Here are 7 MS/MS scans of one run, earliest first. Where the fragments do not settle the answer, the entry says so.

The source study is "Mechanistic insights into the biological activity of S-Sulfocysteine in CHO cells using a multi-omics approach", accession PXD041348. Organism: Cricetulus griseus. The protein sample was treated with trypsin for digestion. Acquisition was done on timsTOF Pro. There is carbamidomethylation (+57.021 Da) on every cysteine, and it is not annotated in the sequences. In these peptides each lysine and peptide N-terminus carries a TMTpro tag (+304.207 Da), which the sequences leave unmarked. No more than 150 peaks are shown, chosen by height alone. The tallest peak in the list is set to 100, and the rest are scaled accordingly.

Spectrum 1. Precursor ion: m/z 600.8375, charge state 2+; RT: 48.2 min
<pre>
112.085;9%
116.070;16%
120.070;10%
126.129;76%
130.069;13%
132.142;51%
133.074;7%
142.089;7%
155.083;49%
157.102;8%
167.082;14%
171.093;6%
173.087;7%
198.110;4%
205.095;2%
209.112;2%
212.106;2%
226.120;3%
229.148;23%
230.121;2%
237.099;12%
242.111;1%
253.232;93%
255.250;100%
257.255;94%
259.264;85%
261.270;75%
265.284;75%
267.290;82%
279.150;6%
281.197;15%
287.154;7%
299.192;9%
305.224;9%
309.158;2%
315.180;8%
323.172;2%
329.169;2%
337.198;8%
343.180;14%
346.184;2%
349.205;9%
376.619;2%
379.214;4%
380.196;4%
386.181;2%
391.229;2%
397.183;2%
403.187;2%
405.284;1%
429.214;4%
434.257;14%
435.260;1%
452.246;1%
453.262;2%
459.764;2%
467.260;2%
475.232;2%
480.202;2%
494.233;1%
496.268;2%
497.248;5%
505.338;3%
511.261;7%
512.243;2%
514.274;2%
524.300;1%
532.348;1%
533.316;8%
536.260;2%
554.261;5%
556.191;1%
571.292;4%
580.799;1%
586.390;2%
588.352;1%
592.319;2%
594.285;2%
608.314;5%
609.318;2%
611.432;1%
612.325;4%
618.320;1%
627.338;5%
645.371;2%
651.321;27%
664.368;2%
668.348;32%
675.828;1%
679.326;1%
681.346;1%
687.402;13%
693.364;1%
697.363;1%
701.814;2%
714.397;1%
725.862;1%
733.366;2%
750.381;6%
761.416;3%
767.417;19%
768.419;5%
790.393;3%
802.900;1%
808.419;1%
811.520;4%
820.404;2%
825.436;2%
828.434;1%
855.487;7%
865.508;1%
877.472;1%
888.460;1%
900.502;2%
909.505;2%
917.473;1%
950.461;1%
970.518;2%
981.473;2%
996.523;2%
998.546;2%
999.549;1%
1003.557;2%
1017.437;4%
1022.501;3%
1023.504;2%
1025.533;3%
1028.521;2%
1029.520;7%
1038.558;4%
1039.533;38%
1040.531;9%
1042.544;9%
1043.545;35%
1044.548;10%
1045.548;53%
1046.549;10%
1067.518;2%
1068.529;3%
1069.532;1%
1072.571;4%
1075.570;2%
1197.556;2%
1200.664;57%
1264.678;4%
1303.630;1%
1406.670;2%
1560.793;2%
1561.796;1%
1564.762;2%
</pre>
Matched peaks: y4 at 346.184 | y5++ at 209.112 | y6 at 514.274 | y7 at 571.292 | y8 at 668.348 | y9 at 767.417 | b1 at 434.257 | b4 at 687.402 | b6 at 855.487 | y6-NH3 at 497.248 | y7-NH3 at 554.261 | y8-NH3 at 651.321 | y9-NH3 at 750.381 | a2 at 505.338 | prec-NH3++ at 592.319 | prec at 1200.664 | reporter at 126.129 | reporter at 132.142 | b1 M+1 at 435.260 | y9 M+1 at 768.419
Match: EVPGPAGGGR - strong, 90%
Modifications: only the fixed ones | Precursor error: +1.8 ppm | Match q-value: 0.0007

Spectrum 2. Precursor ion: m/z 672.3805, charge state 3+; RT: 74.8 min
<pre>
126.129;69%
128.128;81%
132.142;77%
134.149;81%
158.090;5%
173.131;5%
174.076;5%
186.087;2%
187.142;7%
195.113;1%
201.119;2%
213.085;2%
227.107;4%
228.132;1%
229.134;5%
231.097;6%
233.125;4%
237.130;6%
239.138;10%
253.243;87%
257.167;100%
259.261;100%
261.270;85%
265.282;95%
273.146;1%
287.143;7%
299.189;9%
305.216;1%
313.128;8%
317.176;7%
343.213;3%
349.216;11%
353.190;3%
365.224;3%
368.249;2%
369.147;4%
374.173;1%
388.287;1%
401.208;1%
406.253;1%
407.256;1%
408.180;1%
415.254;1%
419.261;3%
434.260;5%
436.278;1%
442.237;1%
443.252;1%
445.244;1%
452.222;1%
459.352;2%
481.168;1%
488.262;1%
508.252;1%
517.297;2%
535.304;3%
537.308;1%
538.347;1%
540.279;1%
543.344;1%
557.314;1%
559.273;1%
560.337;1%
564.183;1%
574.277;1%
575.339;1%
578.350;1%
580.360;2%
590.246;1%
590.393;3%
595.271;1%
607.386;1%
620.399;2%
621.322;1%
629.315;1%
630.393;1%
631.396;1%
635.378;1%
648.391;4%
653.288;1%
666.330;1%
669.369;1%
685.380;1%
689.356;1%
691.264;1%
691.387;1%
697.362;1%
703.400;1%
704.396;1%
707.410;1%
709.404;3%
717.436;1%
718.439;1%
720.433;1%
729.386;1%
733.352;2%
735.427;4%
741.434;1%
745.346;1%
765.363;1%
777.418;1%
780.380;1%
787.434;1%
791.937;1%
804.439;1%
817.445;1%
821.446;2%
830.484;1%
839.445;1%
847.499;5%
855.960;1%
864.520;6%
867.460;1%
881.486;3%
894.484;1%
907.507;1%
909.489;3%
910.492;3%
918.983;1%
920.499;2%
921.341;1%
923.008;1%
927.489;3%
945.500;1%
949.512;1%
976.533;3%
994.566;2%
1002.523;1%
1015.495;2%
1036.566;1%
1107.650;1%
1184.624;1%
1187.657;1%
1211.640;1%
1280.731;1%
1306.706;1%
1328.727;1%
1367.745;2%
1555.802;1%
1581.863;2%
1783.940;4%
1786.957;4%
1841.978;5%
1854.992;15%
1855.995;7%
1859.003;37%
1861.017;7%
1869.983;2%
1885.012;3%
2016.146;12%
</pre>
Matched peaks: y3++ at 368.249 | y4 at 864.520 | y8 at 1280.731 | y9 at 1367.745 | y11 at 1581.863 | b1 at 434.260 | b2 at 535.304 | b3 at 648.391 | b4 at 735.427 | b6 at 909.489 | y1-NH3 at 158.090 | y2-NH3 at 590.393 | y4-NH3 at 847.499 | y5-NH3 at 976.533 | b2-H2O at 517.297 | b5-H2O at 804.439 | a3 at 620.399 | cleaved tag at 305.216 | reporter at 126.129 | reporter at 128.128 | reporter at 132.142 | reporter at 134.149 | b6 M+1 at 910.492
Match: ETLSSSLEEQKR - strong, 90%
Modifications: only the fixed ones | Precursor error: +0.2 ppm | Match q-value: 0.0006

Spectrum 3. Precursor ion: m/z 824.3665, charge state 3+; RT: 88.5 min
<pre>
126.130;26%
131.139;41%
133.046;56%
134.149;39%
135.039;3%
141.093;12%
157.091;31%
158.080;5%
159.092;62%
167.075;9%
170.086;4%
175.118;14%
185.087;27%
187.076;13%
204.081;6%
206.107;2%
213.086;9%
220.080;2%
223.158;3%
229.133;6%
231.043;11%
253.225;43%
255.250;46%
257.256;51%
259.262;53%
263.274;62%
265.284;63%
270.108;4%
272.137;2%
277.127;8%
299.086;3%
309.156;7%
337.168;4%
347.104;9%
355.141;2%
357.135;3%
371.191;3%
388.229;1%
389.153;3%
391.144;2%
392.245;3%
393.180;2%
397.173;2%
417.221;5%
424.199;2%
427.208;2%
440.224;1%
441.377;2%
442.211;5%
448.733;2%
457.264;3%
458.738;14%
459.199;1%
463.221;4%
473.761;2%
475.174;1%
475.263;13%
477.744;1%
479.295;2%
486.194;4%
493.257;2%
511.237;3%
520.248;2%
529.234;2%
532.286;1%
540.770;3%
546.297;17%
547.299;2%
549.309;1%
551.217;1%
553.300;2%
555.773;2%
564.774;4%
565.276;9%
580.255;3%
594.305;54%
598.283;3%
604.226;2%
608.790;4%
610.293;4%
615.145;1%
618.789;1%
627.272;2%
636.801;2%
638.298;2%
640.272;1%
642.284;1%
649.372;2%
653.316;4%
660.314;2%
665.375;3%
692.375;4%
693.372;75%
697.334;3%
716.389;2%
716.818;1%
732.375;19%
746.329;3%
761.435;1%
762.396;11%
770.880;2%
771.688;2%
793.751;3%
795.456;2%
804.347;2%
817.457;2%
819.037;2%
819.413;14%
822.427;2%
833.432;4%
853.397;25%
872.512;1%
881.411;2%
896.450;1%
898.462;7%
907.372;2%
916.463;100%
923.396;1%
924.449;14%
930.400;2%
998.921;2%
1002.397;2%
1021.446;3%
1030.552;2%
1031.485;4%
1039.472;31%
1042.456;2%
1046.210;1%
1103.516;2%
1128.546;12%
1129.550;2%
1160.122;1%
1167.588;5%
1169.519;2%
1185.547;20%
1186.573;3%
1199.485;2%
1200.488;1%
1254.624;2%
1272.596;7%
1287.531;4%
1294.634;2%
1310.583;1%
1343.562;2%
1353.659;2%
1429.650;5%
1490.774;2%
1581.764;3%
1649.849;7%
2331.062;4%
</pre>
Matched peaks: y1 at 175.118 | y3 at 388.229 | y4 at 475.263 | y5 at 546.297 | y6 at 732.375 | y7 at 819.413 | y8 at 916.463 | y8++ at 458.738 | y9 at 1031.485 | y10 at 1128.546 | y10++ at 564.774 | y11 at 1185.547 | y12 at 1272.596 | y12++ at 636.801 | y13++ at 716.818 | b1 at 392.245 | b3 at 594.305 | b4 at 693.372 | b5 at 853.397 | b6 at 924.449 | b7 at 1039.472 | b8 at 1199.485 | b10 at 1343.562 | y2-NH3 at 272.137 | y4-H2O++ at 229.133 | y8-H2O at 898.462 | y10-H2O++ at 555.773 | y17-H2O++ at 930.400 | b7-H2O at 1021.446 | a4 at 665.375 | a6 at 896.450 | internal-PD at 213.086 | internal-GPD at 270.108 | internal-CAD at 347.104 | internal-PDPS at 397.173 | internal-PSWA at 442.211 | internal-DPSW at 486.194 | immonium W at 159.092 | reporter at 126.130 | reporter at 131.139 | reporter at 134.149 | y5 M+1 at 547.299 | y10 M+1 at 1129.550 | b8 M+1 at 1200.488
Match: SSDVCADCSGPDPSWASVNR - very strong, 99%
Modifications: only the fixed ones | Precursor error: -1.5 ppm | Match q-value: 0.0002

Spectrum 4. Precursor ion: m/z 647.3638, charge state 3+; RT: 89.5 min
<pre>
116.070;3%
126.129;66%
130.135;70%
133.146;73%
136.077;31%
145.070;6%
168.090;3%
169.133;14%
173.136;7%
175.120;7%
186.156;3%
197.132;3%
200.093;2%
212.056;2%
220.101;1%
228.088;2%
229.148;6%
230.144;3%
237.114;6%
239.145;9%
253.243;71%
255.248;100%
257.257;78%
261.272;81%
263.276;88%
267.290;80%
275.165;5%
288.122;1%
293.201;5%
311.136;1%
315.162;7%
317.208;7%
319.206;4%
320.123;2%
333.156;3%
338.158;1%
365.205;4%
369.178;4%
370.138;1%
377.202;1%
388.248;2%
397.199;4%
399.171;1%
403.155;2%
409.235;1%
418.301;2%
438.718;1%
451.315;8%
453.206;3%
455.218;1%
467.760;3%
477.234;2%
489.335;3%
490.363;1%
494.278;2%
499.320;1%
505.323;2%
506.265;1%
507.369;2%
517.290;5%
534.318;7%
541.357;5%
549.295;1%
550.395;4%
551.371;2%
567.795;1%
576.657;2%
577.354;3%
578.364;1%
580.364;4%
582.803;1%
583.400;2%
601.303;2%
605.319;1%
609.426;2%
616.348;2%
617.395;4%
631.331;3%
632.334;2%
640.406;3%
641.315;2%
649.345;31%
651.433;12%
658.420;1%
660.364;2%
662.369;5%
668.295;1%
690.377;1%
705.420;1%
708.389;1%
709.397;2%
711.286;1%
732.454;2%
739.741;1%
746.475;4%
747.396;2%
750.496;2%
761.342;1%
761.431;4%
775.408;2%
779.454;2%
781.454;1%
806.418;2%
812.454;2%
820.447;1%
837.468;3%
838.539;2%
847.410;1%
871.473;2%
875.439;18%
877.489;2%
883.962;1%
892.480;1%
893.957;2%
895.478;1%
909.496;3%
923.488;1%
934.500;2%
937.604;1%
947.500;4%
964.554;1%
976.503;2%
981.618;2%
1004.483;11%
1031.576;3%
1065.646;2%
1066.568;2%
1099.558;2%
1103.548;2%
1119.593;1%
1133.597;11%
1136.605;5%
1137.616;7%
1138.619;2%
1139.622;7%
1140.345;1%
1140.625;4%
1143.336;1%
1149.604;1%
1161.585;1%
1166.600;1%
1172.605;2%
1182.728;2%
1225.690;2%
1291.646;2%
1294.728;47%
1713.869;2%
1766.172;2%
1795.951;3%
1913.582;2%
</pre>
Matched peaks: y1 at 451.315 | y2 at 580.364 | y3 at 709.397 | y4 at 837.468 | y5 at 934.500 | y5++ at 467.760 | y6 at 1031.576 | b1 at 418.301 | b2 at 489.335 | b3 at 617.395 | b5 at 909.496 | y4-NH3 at 820.447 | b5-NH3 at 892.480 | immonium Y at 136.077 | reporter at 126.129 | reporter at 130.135 | reporter at 133.146
Match: LAQYEPPQEEK - strong, 90%
Modifications: only the fixed ones | Precursor error: +7.6 ppm | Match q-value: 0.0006

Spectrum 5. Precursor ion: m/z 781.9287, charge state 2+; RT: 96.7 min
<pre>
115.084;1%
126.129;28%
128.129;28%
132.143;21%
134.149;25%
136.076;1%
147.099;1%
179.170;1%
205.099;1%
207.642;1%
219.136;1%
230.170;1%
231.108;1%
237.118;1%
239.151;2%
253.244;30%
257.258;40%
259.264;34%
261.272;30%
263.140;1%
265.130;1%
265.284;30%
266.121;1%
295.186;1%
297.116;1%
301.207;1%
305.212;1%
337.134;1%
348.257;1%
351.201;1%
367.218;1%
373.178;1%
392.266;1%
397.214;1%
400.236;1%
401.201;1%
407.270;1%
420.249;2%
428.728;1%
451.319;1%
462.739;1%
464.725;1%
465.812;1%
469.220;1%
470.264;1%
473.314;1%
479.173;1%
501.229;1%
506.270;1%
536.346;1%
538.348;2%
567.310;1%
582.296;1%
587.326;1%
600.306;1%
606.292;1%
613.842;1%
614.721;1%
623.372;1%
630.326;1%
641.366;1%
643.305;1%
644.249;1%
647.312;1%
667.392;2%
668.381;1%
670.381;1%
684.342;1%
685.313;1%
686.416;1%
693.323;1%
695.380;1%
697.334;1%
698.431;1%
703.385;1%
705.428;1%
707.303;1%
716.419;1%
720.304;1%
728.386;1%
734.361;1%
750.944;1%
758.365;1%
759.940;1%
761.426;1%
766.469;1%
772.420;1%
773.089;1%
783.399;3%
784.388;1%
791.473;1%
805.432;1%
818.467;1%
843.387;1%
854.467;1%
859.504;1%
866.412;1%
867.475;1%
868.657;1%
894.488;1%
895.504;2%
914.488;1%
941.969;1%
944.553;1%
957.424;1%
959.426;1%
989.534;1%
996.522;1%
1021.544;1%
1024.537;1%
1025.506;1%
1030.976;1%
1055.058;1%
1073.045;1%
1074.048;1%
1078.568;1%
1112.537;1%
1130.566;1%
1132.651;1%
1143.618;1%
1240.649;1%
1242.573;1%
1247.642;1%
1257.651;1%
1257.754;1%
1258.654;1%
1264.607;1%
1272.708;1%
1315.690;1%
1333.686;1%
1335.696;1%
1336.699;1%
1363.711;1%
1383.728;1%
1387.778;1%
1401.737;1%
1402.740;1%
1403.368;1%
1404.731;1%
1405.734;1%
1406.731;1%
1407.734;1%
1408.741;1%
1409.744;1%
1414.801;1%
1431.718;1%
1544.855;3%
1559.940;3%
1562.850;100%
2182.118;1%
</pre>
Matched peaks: y1 at 451.319 | y2 at 538.348 | y3 at 667.392 | y5 at 895.504 | y7 at 1143.618 | b2 at 567.310 | b6 at 1025.506 | b7 at 1112.537 | prec at 1562.850 | cleaved tag at 305.212 | reporter at 126.129 | reporter at 128.129 | reporter at 132.143 | reporter at 134.149
Match: DFTDIESK - strong, 90%
Modifications: only the fixed ones | Precursor error: -3.6 ppm | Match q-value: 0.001

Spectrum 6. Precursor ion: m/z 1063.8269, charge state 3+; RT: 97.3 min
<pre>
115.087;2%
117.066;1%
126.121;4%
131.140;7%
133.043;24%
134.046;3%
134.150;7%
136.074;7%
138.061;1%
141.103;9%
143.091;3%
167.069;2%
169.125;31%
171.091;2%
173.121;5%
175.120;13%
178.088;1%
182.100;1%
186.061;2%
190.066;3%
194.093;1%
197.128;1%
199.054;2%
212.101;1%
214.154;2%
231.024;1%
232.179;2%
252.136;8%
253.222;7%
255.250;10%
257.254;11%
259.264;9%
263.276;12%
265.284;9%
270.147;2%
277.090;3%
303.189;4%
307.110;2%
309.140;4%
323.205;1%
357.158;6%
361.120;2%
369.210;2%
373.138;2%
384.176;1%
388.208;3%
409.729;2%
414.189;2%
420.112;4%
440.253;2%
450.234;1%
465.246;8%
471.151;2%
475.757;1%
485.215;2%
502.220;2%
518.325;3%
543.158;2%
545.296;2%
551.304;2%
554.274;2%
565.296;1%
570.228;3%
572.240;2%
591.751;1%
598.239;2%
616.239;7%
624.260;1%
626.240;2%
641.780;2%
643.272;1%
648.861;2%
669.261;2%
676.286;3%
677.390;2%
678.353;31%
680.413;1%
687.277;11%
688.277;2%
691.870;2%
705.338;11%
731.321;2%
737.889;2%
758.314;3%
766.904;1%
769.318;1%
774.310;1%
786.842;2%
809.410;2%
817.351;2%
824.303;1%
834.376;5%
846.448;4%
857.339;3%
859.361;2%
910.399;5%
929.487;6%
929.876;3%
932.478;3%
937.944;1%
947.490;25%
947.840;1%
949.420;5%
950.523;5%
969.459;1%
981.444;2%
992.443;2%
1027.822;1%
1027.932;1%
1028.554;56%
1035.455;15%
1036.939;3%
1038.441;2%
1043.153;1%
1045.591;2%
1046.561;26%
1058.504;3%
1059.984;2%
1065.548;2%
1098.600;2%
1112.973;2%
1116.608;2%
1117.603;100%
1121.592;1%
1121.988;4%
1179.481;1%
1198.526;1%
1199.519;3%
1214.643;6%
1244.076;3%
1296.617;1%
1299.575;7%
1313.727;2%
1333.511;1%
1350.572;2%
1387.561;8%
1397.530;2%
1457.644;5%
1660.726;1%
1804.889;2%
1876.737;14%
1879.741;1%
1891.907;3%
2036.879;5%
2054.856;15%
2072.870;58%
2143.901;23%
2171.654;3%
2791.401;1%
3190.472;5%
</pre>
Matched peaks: y1 at 175.120 | y4 at 545.296 | y5 at 705.338 | y6 at 834.376 | y8 at 1035.455 | y9 at 1198.526 | y10 at 1299.575 | y12 at 1457.644 | y13++ at 786.842 | y16 at 1876.737 | y18 at 2072.870 | y18++ at 1036.939 | y19 at 2143.901 | y20++ at 1121.988 | b2 at 518.325 | b3 at 678.353 | b5 at 846.448 | b6 at 947.490 | b7 at 1046.561 | b8 at 1117.603 | b9 at 1214.643 | b10 at 1313.727 | y6-NH3 at 817.351 | y10-NH3++ at 641.780 | y16-H2O++ at 929.876 | y18-H2O at 2054.856 | y18-H2O++ at 1027.932 | y20-H2O++ at 1112.973 | y22-NH3++ at 1199.519 | b6-H2O at 929.487 | b7-H2O at 1028.554 | internal-PV at 197.128 | internal-PAT-H2O at 252.136 | internal-PAT at 270.147 | internal-VCP at 357.158 | internal-PATVA at 440.253 | internal-PVCGSD at 616.239 | immonium C(cam) at 133.043 | immonium Y at 136.074 | reporter at 126.121 | reporter at 131.140 | reporter at 134.150 | immonium C(cam) M+1 at 134.046
Match: NVCPATVAPVCGSDASTYSNECELQR - very strong, 99%
Modifications: only the fixed ones | Precursor error: +2.9 ppm | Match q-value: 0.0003

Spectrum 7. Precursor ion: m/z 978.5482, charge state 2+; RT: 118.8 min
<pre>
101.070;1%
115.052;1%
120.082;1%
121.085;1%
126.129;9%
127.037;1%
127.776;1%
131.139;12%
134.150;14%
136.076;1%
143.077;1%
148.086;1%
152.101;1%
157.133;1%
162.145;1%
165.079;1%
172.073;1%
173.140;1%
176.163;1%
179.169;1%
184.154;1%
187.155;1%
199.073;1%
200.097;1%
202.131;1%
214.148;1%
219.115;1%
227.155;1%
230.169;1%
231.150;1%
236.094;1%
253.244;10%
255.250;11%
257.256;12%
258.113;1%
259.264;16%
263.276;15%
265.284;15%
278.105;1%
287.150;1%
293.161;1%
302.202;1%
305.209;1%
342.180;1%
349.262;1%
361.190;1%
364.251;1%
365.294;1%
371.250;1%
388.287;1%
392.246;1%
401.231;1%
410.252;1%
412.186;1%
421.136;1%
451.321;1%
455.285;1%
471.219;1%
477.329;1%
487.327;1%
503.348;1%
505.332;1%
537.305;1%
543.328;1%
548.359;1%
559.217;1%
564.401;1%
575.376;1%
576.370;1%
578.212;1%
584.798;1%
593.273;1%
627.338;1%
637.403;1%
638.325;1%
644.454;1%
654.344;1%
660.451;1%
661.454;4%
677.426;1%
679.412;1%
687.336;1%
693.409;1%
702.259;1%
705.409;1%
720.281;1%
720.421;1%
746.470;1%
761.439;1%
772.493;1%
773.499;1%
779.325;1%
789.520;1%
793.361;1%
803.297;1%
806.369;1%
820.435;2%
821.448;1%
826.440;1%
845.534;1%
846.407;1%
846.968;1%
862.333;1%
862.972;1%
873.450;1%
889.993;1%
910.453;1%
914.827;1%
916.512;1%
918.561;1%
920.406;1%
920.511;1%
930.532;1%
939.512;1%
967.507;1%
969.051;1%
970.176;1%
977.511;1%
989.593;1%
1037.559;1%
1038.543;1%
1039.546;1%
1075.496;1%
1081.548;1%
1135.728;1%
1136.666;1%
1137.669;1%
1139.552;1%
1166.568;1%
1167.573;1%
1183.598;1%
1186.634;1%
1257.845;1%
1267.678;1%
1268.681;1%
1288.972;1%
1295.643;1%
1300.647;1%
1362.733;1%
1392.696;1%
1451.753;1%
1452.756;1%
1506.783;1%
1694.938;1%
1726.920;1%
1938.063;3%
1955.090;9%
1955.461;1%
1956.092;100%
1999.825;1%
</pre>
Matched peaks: y1 at 451.321 | y2 at 564.401 | y3 at 661.454 | y4 at 789.520 | y5 at 918.561 | y6 at 989.593 | y7 at 1136.666 | y10 at 1451.753 | b1 at 392.246 | b2 at 505.332 | b3 at 576.370 | b4 at 705.409 | b5 at 820.435 | b6 at 967.507 | b7 at 1038.543 | b8 at 1167.573 | b9 at 1295.643 | b10 at 1392.696 | y4-NH3 at 772.493 | y9-H2O at 1362.733 | b2-H2O at 487.327 | a1 at 364.251 | a2 at 477.329 | a6 at 939.512 | prec at 1956.092 | immonium Q at 101.070 | immonium F at 120.082 | reporter at 126.129 | reporter at 131.139 | reporter at 134.150 | immonium F M+1 at 121.085 | y4-NH3 M+1 at 773.499 | b7 M+1 at 1039.546 | y7 M+1 at 1137.669 | y10 M+1 at 1452.756
Match: SLAEDFAEQPIK - weak, 60%